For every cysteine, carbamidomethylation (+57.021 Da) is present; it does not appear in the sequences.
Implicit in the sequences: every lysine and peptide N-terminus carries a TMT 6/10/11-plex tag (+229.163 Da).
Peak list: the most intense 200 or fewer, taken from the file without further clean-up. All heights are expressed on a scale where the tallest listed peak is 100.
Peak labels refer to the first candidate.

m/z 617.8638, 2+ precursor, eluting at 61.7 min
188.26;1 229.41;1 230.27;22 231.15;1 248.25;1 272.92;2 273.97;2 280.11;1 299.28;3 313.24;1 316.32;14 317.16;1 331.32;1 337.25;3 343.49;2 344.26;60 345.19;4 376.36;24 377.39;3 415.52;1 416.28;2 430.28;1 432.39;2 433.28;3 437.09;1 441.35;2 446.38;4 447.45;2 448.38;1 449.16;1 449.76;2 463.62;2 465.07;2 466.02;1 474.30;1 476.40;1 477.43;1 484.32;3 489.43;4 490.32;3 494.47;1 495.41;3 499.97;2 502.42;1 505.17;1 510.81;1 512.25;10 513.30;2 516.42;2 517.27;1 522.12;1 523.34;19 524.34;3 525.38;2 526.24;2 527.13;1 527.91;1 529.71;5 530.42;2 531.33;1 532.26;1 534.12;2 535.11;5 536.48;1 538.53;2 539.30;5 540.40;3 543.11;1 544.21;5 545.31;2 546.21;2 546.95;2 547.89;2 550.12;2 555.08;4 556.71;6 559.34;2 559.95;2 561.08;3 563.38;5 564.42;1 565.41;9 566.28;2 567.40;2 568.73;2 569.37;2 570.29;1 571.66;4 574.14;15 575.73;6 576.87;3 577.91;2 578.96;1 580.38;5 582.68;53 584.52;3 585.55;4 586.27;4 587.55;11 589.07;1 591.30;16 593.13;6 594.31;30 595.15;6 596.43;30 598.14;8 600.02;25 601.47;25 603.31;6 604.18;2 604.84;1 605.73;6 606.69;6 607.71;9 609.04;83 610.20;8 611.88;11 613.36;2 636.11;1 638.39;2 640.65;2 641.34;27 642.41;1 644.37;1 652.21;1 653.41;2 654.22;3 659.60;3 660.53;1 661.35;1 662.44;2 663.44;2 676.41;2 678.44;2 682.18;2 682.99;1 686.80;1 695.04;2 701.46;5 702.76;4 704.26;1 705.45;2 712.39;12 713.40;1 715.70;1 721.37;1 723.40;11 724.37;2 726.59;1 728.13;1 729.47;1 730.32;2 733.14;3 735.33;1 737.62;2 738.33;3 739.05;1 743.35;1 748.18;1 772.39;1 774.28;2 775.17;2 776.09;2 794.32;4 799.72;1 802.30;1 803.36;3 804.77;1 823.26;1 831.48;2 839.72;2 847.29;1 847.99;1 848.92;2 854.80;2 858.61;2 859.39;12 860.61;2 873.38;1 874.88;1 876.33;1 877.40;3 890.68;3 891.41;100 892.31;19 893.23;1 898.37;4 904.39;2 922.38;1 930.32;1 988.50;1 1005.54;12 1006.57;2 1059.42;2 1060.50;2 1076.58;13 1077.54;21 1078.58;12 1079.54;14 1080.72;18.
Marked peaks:
mz,ion
891.41,y6
609.04,parent-H2O++
344.26,b1
594.31,y3
641.34,b4
376.36,y1
892.31,y6 M+1
523.34,y2
316.32,a1
859.39,b6
712.39,b5
723.40,y4
512.25,b3
595.15,y3 M+1
377.39,y1 M+1
524.34,y2 M+1
484.32,a3
495.41,b3-NH3
441.35,b2
724.37,y4 M+1
513.30,b3 M+1
642.41,b4 M+1
713.40,b5 M+1
Possible identities:
- NPAEAFK [0.99]
Mods: only the fixed ones | Mass error: +0.6 ppm | Matched intensity: 40% | Backbone bonds with an ion: 6 of 6 | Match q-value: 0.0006 | Organism: Mus musculus | Precursor neutral mass: 1233.713 Da | Residues whose order the peaks leave open: none

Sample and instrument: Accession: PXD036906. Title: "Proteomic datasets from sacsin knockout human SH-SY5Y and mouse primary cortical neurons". Species: Mus musculus. Protease for the digest: trypsin. Spectra were acquired by CID fragmentation. Fragment masses are of low resolution, good to about 0.5 m/z.